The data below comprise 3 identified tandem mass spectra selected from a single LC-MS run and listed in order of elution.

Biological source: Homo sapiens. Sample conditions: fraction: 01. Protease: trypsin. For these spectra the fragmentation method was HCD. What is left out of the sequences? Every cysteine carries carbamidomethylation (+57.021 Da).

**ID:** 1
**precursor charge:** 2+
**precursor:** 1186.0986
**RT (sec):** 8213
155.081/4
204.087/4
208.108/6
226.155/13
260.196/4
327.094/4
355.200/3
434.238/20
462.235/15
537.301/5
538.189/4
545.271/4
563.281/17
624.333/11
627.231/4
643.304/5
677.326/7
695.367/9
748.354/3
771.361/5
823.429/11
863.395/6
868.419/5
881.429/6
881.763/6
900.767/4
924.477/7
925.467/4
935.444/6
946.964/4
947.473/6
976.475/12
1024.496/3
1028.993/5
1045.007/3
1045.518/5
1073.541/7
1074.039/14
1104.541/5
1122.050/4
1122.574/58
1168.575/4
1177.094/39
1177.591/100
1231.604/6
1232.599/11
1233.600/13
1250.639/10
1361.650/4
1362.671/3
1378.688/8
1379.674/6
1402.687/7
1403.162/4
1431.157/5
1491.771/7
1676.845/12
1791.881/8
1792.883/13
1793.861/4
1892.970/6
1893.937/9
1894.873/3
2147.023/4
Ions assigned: y(2) +IK = 260.196, y(5) +GGY = 537.301, y(6) +S = 624.333, y(7) +A = 695.367, y(9) +GA = 823.429, y(10) +T = 924.477, y(12) +PT = 1122.574, y(13) +Q = 1250.639, y(14) +Q = 1378.688, y(15) +L = 1491.771, y(18) +N(+0.98)GQ = 1791.881, y(19)^2+ +T = 946.964, y(22)^2+ +GPV = 1073.541, y(23)^2+ +P = 1122.050, y(13)-17 = 1233.600, y(14)-17 = 1361.650, b(2)-18 = 208.108, b(5)-17 = 462.235, b(6)-17 = 563.281, b(7)-18 = 677.326, b(9)-17 = 863.395, b(10)-17 = 976.475, b(11)-17 = 1104.541, b(12)-18 = 1231.604, b(12)-17 = 1232.599, precursor-18^2+ = 1177.094, precursor-17^2+ = 1177.591, int. PG = 155.081, y(19)^2+ isotope = 947.473, y(22)^2+ isotope = 1074.039, y(18) isotope = 1792.883
Best match: QPGPVTN(+0.98)GQLQQPTTGAASGGYIK (0.98)
Mods: deamidation on N7
Backbone bonds with an ion: 14 of 23

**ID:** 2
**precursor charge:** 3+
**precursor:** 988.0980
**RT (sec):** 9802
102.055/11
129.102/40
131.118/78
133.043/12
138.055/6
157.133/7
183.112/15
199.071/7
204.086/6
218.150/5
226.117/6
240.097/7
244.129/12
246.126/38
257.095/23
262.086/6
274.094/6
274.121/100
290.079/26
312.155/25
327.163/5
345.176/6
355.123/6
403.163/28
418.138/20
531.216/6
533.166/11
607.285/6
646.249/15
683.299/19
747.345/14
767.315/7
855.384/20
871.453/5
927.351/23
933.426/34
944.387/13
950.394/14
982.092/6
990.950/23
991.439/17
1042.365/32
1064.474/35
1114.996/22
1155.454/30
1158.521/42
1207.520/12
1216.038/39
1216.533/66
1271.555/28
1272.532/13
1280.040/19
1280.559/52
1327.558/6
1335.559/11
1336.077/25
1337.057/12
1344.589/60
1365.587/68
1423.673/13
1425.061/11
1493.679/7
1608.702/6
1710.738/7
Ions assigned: y(2) +AK = 218.150, y(6) = 607.285, y(7) +C = 767.315, y(8) +C = 927.351, y(9) +D = 1042.365, y(10) +L = 1155.454, y(12) +PI = 1365.587, y(12)^2+ = 683.299, y(13) +K = 1493.679, y(13)^2+ = 747.345, y(14) +D = 1608.702, y(15)^2+ +T = 855.384, y(17)^2+ +GV = 933.426, y(18)^2+ +D = 990.950, y(19)^2+ +F = 1064.474, y(20)^2+ +T = 1114.996, y(21)^2+ +S = 1158.521, y(22)^2+ +D = 1216.038, y(23)^2+ +Q = 1280.040, y(24)^2+ +E = 1344.589, b(2) +LC = 274.121, b(3) +E = 403.163, b(4) +Q = 531.216, b(5) +D = 646.249, y(1)-18 = 129.102, y(22)-17^2+ = 1207.520, y(23)-17^2+ = 1271.555, y(24)-17^2+ = 1336.077, b(12)-18 = 1335.559, a(2) = 246.126, precursor-17^3+ = 982.092, int. DK = 244.129, int. CE-28 = 262.086, int. CE = 290.079, int. TDK-18 = 327.163, int. TDK = 345.176, int. CEQ = 418.138, int. CEQD = 533.166, imm(E) = 102.055, imm(C(cam)) = 133.043, y(22)^2+ isotope = 1216.533
Best match: LCEQDSTFDGVTDKPILDCCACGTAK isolated at M+1 (0.90)
Mods: only the fixed ones
Backbone bonds with an ion: 18 of 25

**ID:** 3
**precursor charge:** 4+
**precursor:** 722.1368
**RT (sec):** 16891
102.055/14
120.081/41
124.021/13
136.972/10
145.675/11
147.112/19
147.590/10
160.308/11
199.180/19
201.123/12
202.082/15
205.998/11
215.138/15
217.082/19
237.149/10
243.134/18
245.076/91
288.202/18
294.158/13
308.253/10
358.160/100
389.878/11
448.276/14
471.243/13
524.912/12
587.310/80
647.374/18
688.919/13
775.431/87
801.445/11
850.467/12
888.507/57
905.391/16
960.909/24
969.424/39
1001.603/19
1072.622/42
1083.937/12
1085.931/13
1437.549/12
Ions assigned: y(1) +K = 147.112, y(4) +TTV = 448.276, y(6) +QA = 647.374, y(7) +Q = 775.431, y(8) +I = 888.507, y(9) +L = 1001.603, y(10) +A = 1072.622, b(2) +DE = 245.076, b(3) +L = 358.160, b(4) +I = 471.243, a(2) = 217.082, int. TV = 201.123, int. SN = 202.082, int. EL-28 = 215.138, int. EL = 243.134, imm(E) = 102.055
Best match: DELILEGNDIELVSNSAALIQQATTVK isolated at M+1 (0.90)
Mods: none
Backbone bonds with an ion: 10 of 26